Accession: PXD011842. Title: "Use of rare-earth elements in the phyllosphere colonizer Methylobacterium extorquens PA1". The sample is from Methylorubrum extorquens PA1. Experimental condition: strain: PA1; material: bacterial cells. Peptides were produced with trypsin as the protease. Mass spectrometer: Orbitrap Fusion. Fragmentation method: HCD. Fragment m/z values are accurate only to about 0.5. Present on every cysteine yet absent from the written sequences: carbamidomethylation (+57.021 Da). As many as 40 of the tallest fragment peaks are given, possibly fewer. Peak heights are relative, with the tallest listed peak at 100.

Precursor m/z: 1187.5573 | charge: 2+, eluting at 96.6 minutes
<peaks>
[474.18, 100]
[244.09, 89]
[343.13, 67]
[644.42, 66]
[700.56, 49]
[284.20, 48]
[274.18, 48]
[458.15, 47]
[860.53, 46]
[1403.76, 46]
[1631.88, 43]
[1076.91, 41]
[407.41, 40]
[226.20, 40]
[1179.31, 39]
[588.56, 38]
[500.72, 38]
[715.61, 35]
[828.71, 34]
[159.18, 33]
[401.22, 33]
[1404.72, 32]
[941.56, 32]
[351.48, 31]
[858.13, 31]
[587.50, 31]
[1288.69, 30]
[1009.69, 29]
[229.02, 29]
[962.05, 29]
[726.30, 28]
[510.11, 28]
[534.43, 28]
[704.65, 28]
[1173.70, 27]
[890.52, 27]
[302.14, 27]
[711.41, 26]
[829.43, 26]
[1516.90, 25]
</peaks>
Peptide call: NEVDWVDLDDSQEEIIEAVR, secure
Modifications: none
Elemental formula: C101H156N26O40
Theoretical neutral mass: 2373.0972 Da
Cleavages seen: 13 of 19
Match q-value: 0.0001
Observed mass: 2373.100 Da
Order not shown by the fragments: N1-E2, S11-E13, E17-A18, V19-R20
Peak assignments:
Imm-W	159.18
b2-H2O	226.20
b2	244.09
y2	274.18
b3	343.13
b4	458.15
y4	474.18
y5 or y10 2+	587.50
b5	644.42
y6	700.56
b6-NH3	726.30
y7	829.43
b7	858.13
y10	1173.70
y11	1288.69
y12	1403.76
y12 isotope	1404.72
y13	1516.90
y14	1631.88